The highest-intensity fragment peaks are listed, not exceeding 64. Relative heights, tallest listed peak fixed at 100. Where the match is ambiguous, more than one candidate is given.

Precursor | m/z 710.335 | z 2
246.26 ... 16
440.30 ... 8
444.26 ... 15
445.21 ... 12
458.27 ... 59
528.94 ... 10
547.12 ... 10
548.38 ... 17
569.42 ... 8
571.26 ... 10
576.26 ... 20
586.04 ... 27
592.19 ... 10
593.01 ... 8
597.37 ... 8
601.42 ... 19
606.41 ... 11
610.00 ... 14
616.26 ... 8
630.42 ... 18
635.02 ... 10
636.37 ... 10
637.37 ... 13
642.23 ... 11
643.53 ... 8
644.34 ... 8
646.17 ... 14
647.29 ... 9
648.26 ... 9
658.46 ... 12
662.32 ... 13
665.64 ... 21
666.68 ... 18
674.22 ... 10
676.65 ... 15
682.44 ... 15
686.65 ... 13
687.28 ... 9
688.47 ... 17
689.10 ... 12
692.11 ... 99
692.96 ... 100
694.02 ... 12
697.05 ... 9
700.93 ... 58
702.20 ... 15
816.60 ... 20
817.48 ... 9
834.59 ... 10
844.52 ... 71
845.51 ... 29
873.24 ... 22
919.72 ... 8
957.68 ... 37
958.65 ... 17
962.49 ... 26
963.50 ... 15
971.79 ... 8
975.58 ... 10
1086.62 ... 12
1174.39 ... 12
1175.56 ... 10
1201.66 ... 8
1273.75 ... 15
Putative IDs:
* FADEIEEQPDVK (confidence 99%)
Molecular formula: C62H94N14O24; Taxon: Butyrivibrio fibrisolvens; Measured neutral mass: 1418.655 Da; Order not shown by the fragments: F1-A2, P9-D10
Fragment assignments: y2 at 246.26, y4-H2O at 440.30, y4 at 458.27, a5 at 548.38, y5-NH3 at 569.42, b5 at 576.26, y10(2+) at 601.42, b6-H2O at 687.28, parent-H2O(2+) at 700.93, b7 at 834.59, y7 at 844.52, y7 isotope at 845.51, y8 at 957.68, y8 isotope at 958.65, b8 at 962.49, b8 isotope at 963.50, y9 at 1086.62, b10 at 1174.39, b10 isotope at 1175.56, y10 at 1201.66, b11 at 1273.75

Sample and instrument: Seven gut bacterial species were grown in YCFA medium with wheat straw fiber or fructose as single cultures, pairwise cultures and four-member consortia to test how community partners reshape each species' proteome. Cell pellets and culture supernatants were profiled by GeLC-MS/MS or fractionated shotgun proteomics. Enzyme: trypsin. Fragment ions were generated by CID. Low-resolution MS/MS; allow 0.5 m/z on fragment masses.